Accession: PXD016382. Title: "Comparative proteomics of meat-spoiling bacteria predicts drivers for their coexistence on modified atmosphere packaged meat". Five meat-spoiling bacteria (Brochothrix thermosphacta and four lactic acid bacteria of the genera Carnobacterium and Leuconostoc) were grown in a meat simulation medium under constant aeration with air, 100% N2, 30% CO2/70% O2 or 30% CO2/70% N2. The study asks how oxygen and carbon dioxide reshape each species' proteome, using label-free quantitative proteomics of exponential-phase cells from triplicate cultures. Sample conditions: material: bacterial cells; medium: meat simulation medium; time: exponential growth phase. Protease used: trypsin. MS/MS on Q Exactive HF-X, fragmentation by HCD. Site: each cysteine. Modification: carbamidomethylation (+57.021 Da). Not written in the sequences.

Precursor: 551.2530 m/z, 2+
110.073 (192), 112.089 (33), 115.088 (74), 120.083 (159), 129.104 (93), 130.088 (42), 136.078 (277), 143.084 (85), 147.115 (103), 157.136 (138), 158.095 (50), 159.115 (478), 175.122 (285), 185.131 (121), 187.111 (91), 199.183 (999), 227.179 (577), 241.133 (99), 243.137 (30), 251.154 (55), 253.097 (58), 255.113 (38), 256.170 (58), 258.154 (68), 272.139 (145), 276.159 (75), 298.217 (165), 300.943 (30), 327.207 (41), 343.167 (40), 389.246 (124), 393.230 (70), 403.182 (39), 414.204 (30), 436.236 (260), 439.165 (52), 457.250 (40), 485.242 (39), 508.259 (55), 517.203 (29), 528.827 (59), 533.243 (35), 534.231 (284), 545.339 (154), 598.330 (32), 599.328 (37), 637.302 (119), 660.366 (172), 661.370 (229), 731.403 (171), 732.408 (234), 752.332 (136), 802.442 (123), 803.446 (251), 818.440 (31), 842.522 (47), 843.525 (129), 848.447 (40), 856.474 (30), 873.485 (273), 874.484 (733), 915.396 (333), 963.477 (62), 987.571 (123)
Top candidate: SVYDEDAFR (prob. 0.99)
PTMs: none; Elemental formula: C48H68N12O18; Monoisotopic mass: 1100.4775 Da; Mass error: +12.7 ppm; Intensity explained: 22%; From protein: GMP synthase [glutamine-hydrolyzing] (guaA, A0A1D2LS55); Position in protein: 59-67; Species: Brochothrix thermosphacta; Termini: one end was not made by the enzyme
Marked peaks: 159.12 = a2, 915.40 = y7, 175.12 = y1, 136.08 = imm Y, 120.08 = imm F, 752.33 = y6, 637.30 = y5, 187.11 = b2, 393.23 = y3, 508.26 = y4, 158.10 = y1-NH3, 112.09 = imm R-NH3